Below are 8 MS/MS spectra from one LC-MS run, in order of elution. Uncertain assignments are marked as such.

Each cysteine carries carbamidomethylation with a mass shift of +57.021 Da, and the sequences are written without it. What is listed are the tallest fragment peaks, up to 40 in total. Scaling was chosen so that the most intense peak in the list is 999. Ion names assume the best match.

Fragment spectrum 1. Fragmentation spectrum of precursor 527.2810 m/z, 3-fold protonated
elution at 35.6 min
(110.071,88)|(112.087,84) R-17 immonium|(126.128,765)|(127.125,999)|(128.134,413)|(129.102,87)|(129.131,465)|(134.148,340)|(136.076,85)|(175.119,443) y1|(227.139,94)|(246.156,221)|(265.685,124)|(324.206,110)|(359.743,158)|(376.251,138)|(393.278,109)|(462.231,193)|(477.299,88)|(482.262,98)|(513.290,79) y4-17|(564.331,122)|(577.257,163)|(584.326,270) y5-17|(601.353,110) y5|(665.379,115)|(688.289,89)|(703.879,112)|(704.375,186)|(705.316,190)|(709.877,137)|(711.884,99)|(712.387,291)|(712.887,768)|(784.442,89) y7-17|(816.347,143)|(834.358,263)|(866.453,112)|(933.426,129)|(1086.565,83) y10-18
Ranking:
- SSKTASTN(deam)SIAQARR picked at isotope +1 [low]
- SSKTASTNSIAQARR picked at isotope +2 [very low]
Deamidation and a 13C precursor both add about 1 Da.

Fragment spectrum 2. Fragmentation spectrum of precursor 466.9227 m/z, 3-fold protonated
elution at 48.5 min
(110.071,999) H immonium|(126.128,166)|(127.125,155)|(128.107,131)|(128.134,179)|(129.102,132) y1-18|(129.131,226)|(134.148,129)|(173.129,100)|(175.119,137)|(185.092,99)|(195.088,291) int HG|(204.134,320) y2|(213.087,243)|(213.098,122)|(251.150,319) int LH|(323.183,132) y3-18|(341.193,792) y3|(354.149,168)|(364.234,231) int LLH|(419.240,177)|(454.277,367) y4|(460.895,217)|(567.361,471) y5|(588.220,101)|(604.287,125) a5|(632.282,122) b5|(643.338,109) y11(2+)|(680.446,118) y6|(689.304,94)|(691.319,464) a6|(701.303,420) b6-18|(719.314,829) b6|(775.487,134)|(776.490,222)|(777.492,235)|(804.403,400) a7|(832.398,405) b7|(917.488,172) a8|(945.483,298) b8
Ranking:
- LDRCSSILLHGK [very high]

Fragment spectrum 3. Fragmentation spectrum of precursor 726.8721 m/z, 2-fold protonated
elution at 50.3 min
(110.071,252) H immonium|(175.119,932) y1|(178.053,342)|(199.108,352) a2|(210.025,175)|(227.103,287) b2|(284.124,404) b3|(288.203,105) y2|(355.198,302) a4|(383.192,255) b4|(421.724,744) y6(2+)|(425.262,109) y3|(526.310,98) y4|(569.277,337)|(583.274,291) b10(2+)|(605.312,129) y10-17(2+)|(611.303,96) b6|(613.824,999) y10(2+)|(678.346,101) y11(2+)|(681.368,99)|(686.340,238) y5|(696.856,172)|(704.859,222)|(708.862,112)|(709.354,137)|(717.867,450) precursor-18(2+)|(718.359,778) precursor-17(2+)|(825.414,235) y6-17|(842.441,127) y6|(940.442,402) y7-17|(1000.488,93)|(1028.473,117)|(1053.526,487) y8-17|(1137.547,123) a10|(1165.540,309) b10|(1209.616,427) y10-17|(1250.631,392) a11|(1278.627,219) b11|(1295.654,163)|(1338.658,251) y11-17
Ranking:
- PEGVIDRCTHIR [very high]

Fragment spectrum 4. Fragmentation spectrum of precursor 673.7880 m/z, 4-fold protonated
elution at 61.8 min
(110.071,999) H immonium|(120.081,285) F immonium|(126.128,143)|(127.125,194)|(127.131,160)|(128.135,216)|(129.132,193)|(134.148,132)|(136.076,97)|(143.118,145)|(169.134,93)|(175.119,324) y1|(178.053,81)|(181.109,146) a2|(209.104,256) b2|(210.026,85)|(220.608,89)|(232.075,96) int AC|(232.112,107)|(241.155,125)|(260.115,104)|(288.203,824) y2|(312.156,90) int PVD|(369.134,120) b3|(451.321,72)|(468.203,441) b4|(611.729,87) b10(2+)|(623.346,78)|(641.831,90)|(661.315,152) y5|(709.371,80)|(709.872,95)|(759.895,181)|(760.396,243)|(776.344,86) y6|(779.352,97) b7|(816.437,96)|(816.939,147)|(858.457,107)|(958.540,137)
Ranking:
- HACVPVDFEEVHVSSNADEEDIR with a calcium ion in place of two protons (+37.947 Da) (unlocalised) [low]

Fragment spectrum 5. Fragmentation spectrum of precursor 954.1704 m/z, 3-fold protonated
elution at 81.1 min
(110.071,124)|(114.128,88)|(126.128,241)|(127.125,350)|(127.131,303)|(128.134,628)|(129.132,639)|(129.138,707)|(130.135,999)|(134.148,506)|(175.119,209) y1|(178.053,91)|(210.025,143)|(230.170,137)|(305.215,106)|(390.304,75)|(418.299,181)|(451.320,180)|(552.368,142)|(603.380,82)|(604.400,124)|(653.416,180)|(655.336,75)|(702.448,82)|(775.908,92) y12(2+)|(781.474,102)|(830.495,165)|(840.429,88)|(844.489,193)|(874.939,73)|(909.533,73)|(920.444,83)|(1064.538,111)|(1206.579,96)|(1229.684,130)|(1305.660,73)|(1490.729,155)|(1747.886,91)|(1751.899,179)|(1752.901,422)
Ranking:
- EVNNIPPTTTQILLEALEKWTEYR picked at isotope +2 [very low]
- EVNN(deam)IPPTTTQILLEALEKWTEYR picked at isotope +1 [very low]
- EVN(deam)NIPPTTTQILLEALEKWTEYR picked at isotope +1 [very low]
Deamidation and a 13C precursor both add about 1 Da.

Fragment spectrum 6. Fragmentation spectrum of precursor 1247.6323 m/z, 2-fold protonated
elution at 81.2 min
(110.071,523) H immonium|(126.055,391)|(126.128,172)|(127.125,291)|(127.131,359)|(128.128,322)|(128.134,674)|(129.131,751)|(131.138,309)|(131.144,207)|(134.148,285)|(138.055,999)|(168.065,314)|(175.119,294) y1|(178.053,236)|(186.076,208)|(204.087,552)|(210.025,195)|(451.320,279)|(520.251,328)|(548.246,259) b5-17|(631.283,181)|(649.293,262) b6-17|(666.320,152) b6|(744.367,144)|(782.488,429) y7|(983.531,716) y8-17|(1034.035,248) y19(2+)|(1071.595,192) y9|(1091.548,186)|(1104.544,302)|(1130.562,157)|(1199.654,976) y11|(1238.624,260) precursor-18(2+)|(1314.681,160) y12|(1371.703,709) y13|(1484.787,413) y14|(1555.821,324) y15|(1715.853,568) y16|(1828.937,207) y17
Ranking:
- QIEGHTICALGDGAAW(diox)PVQGLIR [high]

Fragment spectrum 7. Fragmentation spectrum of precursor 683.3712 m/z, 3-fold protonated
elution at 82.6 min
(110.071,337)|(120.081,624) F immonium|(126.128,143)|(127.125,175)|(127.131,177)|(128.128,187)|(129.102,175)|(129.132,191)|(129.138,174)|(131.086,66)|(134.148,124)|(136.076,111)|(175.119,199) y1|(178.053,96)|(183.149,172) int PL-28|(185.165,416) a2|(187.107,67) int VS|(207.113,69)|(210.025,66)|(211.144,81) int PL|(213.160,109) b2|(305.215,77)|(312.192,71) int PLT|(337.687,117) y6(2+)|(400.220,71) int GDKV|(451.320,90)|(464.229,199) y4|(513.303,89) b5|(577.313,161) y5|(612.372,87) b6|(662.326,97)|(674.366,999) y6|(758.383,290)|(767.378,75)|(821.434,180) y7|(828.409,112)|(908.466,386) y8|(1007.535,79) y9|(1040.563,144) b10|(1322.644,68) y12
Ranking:
- VIGDKVLGEEVSFPLTMGR picked at isotope +1 [very high]

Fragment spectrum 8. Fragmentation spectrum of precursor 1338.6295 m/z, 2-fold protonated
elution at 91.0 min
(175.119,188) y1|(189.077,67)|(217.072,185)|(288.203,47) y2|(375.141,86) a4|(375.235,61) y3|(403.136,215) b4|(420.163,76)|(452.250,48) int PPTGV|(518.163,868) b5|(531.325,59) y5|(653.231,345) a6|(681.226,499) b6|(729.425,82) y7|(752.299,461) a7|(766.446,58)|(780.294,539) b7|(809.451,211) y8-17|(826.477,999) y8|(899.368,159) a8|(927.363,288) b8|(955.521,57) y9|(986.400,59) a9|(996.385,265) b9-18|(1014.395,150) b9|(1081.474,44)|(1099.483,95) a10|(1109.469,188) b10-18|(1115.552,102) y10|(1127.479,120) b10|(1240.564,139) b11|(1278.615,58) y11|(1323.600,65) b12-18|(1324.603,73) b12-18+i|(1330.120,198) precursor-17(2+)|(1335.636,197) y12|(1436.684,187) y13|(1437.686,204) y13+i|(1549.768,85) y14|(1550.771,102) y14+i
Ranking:
- HGGEDYVFSLLTGYCEPPTGVSLR with a sodium ion in place of a proton (+21.982 Da) (unlocalised) [high]

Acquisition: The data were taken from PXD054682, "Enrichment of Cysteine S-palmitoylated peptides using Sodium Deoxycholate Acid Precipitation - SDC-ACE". Organisms in this study: Acyrthosiphon pisum and Mus musculus. Carbonate membrane enrichment, NEM blocking of free cysteines, Lys-C/trypsin digestion, TMTpro labelling, SDC acid precipitation, DTT de-palmitoylation and iodoacetamide alkylation, high-pH RP fractionation into 20 fractions; nanoLC C18, Orbitrap Exploris 480, HCD. The sample was digested using trypsin. The fragments were produced by HCD.